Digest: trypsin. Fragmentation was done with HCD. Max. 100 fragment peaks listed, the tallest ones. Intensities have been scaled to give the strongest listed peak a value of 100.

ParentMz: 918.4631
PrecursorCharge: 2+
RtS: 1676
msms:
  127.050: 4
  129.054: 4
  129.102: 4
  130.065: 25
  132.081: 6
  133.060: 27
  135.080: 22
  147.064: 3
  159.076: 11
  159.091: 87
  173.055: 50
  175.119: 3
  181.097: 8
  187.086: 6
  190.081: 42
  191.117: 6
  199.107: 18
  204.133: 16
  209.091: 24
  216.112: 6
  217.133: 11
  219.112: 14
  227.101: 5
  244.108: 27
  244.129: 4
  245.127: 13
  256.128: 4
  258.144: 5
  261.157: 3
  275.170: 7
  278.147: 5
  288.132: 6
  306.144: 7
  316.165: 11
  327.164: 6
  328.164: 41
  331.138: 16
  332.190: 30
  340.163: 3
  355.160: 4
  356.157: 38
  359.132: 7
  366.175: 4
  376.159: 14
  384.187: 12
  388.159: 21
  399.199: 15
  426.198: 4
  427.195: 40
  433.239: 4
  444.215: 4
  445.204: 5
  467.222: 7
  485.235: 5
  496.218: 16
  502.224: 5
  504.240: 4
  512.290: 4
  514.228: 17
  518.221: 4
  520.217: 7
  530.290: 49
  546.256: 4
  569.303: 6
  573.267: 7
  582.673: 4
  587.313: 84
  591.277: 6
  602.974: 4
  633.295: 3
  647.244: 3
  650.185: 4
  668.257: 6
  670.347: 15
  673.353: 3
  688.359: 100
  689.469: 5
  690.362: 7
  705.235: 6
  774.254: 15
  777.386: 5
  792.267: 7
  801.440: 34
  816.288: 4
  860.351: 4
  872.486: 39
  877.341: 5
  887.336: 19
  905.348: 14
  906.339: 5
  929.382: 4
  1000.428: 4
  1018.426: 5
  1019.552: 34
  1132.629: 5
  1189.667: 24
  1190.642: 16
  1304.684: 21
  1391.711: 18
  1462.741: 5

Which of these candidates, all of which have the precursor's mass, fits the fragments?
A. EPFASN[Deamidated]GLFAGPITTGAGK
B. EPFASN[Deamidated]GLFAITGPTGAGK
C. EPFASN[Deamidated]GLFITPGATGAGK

B, i.e. EPFASN[Deamidated]GLFAITGPTGAGK.

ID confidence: 98%
Peak identities: y2 204.133, y3 275.170, y4 332.190, y5 433.239, y6 530.290, y7 587.313, y8 688.359, y9 801.440, y10 872.486, y11 1019.552, y12 1132.629, y13 1189.667, y14 1304.684, y15 1391.711, y16 1462.741, b2 227.101, b4 445.204, y1-H2O 129.102, y3-NH3 258.144, y6-H2O 512.290, y7-H2O 569.303, y8-H2O 670.347, b2-H2O 209.091, b3-H2O 356.157, b4-H2O 427.195, b5-H2O 514.228, a2 199.107, internal AS 159.076, internal N[Deamidated]G 173.055, internal FA-CO 191.117, internal PF-CO 217.133, internal FA 219.112, internal PF 245.127, internal TGP 256.128, internal LF 261.157, internal FAS-H2O 288.132, internal FAS 306.144, internal PFA 316.165, internal PTGA 327.164, internal PTGAG 384.187, internal PFASN[Deamidated] 518.221